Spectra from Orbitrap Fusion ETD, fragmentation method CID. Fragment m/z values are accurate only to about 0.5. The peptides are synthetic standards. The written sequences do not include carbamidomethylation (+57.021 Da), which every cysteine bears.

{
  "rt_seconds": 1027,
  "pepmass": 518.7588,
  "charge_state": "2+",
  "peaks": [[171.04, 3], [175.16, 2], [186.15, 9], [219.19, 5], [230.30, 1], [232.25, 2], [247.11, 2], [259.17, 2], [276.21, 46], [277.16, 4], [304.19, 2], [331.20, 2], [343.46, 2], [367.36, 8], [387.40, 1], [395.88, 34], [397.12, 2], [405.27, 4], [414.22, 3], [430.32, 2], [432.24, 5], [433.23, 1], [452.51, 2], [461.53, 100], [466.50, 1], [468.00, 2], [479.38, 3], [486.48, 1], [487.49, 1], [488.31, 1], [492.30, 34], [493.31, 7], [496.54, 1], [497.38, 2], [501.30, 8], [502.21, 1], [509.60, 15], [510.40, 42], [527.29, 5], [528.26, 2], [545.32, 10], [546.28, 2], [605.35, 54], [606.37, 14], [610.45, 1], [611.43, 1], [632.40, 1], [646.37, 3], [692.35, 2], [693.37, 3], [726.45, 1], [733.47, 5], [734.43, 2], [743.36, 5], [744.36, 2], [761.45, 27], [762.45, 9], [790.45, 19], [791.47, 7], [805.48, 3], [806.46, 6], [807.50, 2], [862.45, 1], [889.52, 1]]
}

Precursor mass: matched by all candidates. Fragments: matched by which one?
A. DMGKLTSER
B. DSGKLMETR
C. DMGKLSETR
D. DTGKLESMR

C, i.e. DMGKLSETR. Matched b and y fragment ions: 14 for A, 8 for B, 17 for C and 3 for D.

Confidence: high
Assignments: 219.19 is a2 | 247.11 is b2 | 276.21 is y2 | 304.19 is b3 | 367.36 is y6^2 | 395.88 is y7^2 | 405.27 is y3 | 414.22 is b4-H2O | 432.24 is b4 | 433.23 is b4 iso1 | 461.53 is y8^2 | 492.30 is y4 | 493.31 is y4 iso1 | 509.60 is p-H2O^2 | 527.29 is b5-H2O | 545.32 is b5 | 546.28 is b5 iso1 | 605.35 is y5 | 606.37 is y5 iso1 | 733.47 is y6 | 734.43 is y6 iso1 | 743.36 is b7-H2O | 761.45 is b7 | 762.45 is b7 iso1 | 790.45 is y7 | 791.47 is y7 iso1